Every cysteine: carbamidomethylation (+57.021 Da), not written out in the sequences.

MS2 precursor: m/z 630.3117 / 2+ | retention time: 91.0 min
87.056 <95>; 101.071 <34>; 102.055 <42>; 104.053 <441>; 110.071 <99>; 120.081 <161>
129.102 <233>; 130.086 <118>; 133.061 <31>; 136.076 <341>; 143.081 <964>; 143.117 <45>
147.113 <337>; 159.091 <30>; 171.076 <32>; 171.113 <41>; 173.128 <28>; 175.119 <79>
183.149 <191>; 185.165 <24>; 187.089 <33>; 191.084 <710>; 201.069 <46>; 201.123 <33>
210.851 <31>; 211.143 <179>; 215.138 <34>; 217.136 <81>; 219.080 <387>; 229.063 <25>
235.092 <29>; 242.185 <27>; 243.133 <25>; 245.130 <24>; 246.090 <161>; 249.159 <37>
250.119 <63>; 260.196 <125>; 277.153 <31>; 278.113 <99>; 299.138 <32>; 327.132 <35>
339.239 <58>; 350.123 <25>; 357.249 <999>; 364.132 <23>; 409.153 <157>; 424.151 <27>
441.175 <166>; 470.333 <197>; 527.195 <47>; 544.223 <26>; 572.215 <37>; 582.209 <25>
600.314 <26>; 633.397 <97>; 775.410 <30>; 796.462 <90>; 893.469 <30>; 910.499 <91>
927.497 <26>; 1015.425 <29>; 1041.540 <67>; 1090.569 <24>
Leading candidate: SMMNYYLPLK - 99%
Modified residues: none | Formula: C58H90N12O15S2 | Theoretical neutral mass: 1258.6090 Da | Error: -0.1 ppm | Explained intensity: 72% | Cleavages seen: 8 of 9 | Residues the ladder does not order: S1-M2
Annotation:
87.056 → immonium N
104.053 → immonium M
129.102 → y1-H2O
130.086 → y1-NH3
136.076 → immonium Y
147.113 → y1
183.149 → internal-LP-CO
191.084 → a2
201.069 → b2-H2O
211.143 → internal-LP
219.080 → b2
242.185 → y2-H2O
246.090 → internal-MN
249.159 → internal-YL-CO
250.119 → internal-NY-CO
260.196 → y2
277.153 → internal-YL
278.113 → internal-NY
299.138 → internal-YY-CO
327.132 → internal-YY
339.239 → y3-H2O
350.123 → b3
357.249 → y3
409.153 → internal-MNY
441.175 → internal-NYY
470.333 → y4
572.215 → internal-MNYY
633.397 → y5
796.462 → y6
893.469 → y7-NH3
910.499 → y7
1041.540 → y8

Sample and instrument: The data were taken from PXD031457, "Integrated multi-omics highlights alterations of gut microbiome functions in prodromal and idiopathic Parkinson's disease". The sample: organism: human gut metagenome; material: feces. The digesting enzyme was trypsin. The instrument used was Q Exactive HF.